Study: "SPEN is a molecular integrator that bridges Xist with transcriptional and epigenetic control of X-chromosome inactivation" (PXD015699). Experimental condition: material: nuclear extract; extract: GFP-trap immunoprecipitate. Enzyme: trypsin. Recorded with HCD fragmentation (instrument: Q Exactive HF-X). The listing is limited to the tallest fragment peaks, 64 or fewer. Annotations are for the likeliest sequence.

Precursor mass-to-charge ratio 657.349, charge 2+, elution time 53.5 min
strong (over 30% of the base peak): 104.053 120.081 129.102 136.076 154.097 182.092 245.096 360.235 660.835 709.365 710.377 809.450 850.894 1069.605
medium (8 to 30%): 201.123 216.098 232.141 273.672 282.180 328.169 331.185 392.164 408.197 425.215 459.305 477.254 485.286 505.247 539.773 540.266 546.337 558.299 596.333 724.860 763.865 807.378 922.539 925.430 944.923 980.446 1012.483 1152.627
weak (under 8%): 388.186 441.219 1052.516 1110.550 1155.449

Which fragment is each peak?
y2+ +PR[Label:13C(6)15N(4)]	282.180
y5+ +TNV	596.333
y6+ +N	710.377
y7+ +V	809.450
y8+ +I	922.539
y9+ +F	1069.605
b2+ +PM[Oxidation]	245.096
b3+ +F	392.164
b4+ +I	505.247
a4+	477.254
int M[Oxidation]FI	408.197
imm(M)	104.053
imm(F)	120.081

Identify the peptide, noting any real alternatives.
PM[Oxidation]FIVNTNVPR[Label:13C(6)15N(4)]
Confidence in the match: high
Not ruled out: P[Oxidation]MFIVNTNVPR[Label:13C(6)15N(4)], very low

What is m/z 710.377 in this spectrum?
m/z: 710.377 | Ion: y6+ | Description: the last 6 residues (NTNVPR), charge 1+